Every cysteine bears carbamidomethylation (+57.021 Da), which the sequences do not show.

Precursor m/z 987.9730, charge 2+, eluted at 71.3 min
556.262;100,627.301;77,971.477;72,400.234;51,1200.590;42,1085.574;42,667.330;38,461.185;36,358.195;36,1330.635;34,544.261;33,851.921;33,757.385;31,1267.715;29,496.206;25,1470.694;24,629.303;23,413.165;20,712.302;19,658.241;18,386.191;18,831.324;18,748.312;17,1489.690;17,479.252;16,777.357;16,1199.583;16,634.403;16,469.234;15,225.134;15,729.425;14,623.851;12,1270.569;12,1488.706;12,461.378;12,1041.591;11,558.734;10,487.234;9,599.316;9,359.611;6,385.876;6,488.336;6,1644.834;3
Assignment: (+42.01)-TELTSAMDIDVDEIQPR
Posterior probability: 0.99
Monoisotopic mass: 1973.9252 Da; Mass error: +3.2 ppm; Intensity explained: 49%; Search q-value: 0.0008; Measured neutral mass: 1973.931 Da; Order not fixed by the main ion series: T1-E2, S5-A6, D8-I9, D10-V11, D12-I14, Q15-R17
Labelled peaks: {"400.234": "y3", "757.385": "y6", "971.477": "y8", "1199.583": "y10", "1330.635": "y11", "1488.706": "y13", "851.921": "y15++", "386.191": "b3", "487.234": "b4", "1470.694": "y13-H2O", "469.234": "b4-H2O", "556.262": "b5-H2O", "627.301": "b6-H2O", "358.195": "a3"}

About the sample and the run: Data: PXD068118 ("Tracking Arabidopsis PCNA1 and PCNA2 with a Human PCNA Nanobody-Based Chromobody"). Sampled organism(s): Arabidopsis thaliana. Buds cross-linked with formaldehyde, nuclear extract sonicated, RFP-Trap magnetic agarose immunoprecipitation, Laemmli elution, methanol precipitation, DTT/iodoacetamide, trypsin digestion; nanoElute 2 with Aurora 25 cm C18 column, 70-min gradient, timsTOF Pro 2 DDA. The peptides result from digestion with trypsin. Note that the instrument was timsTOF Pro 2.